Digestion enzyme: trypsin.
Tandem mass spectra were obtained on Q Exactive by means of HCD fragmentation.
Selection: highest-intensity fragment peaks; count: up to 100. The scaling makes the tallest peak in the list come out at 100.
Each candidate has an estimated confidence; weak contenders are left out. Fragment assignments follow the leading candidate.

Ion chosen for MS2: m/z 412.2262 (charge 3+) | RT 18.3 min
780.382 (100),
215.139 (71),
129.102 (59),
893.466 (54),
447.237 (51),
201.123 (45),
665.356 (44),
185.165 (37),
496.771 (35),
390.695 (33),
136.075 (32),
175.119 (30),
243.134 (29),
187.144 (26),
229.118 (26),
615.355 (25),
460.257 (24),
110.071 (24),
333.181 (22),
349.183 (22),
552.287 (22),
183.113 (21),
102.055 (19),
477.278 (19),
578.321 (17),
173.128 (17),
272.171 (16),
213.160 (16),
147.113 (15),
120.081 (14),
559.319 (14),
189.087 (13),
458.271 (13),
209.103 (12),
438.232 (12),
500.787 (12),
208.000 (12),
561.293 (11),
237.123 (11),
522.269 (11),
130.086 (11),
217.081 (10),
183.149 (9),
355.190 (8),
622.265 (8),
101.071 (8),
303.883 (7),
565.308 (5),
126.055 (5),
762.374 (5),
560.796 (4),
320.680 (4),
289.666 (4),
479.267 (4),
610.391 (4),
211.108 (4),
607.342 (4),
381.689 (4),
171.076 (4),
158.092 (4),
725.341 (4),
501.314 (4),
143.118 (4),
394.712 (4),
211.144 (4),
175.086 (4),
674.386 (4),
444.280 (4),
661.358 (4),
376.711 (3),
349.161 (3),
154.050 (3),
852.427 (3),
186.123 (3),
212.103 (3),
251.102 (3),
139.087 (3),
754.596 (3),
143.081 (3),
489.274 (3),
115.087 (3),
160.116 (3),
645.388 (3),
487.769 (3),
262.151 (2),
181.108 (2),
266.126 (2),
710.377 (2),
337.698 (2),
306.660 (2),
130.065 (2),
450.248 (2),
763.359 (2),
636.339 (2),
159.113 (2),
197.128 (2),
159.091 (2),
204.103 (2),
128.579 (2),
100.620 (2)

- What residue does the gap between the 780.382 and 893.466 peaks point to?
  Subtraction gives 113.084, which matches the residue mass of leucine or isoleucine (L/I) (113.084).

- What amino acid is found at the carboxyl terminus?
  The residue is arginine (R).

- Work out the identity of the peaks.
  175.119	y1
262.151	y2
349.183	y3
477.278	y4
578.321	y5
289.666	y5^2
665.356	y6
333.181	y6^2
780.382	y7
390.695	y7^2
893.466	y8
447.237	y8^2
496.771	y9^2
561.293	y10^2
243.134	b2
158.092	y1-17
762.374	y7-18
763.359	y7-17
381.689	y7-18^2
438.232	y8-18^2
487.769	y9-18^2
552.287	y10-18^2
522.269	b10-17^2
215.139	a2
171.076	int(ST-18)
185.165	int(VL-28)
189.087	int(ST)
201.123	int(EV-28)
211.108	int(EV-18)
213.160	int(VL)
229.118	int(EV)
102.055	imm E

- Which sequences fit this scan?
  1) LEVLDSTKSSR (0.99)

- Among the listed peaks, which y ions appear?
  y1, y2, y3, y4, y5, y6, y7, y8, y9 and y10.

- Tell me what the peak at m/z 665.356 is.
  m/z 665.356 is y6: the last 6 residues (STKSSR), charge 1+.